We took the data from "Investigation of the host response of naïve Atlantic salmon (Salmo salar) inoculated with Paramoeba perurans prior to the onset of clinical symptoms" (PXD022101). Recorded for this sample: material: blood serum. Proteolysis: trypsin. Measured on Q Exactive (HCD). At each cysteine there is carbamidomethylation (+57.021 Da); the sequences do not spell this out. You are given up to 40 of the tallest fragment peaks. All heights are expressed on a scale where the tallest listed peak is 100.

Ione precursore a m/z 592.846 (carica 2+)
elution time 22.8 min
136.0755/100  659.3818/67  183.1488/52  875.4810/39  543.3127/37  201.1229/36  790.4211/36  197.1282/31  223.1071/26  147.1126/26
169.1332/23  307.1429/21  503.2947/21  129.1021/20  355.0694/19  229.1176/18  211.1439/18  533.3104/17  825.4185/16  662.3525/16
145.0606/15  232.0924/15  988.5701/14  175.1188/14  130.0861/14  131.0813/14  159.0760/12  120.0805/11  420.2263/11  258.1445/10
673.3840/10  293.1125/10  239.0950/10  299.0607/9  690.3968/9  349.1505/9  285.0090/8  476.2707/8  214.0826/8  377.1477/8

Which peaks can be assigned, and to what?
mz,ion
147.11,y1 +K
476.27,y4 +TVE
690.40,y6 +TI
875.48,y8 +GQ
988.57,y9 +I
543.31,y10^2 +P
197.13,b2 +VP
129.10,y1-H2O
130.09,y1-NH3
258.14,y2-H2O
169.13,a2

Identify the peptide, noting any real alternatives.
VPIGQTITVEK, secure

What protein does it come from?
trypsin (habp2, A0A1S3N3C0), residues 448 to 458.

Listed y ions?
y1, y4, y6, y8, y9 and y10.

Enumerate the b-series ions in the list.
b2.